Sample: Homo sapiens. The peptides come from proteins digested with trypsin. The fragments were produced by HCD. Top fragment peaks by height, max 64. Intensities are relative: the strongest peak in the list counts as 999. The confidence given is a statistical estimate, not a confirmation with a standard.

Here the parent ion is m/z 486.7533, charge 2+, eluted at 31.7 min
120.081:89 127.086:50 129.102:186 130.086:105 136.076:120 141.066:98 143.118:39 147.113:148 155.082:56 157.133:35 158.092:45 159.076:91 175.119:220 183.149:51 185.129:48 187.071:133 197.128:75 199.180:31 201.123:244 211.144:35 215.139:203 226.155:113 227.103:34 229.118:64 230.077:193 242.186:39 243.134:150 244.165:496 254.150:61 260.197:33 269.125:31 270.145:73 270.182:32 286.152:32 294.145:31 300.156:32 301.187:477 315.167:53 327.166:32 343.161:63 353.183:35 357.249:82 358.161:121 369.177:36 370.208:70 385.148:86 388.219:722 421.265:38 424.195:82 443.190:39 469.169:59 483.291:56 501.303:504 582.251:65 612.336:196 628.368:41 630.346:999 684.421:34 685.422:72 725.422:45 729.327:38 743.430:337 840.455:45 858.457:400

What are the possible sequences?
#1 (carb)-ADIEISGPK (near certain)

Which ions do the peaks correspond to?
127.086 int. GP-CO, 129.102 y1-H2O+, 130.086 y1-NH3+, 147.113 y1+, 155.082 int. GP, 201.123 int. IS, 215.139 int. IE-CO, 226.155 y2-H2O+, 229.118 int. DI, 230.077 b2+, 243.134 int. IE, 244.165 y2+, 301.187 y3+, 315.167 a3+, 343.161 b3+, 358.161 int. DIE, 370.208 y4-H2O+, 388.219 y4+, 483.291 y5-H2O+, 501.303 y5+, 612.336 y6-H2O+, 630.346 y6+, 725.422 y7-H2O+, 743.430 y7+, 858.457 y8+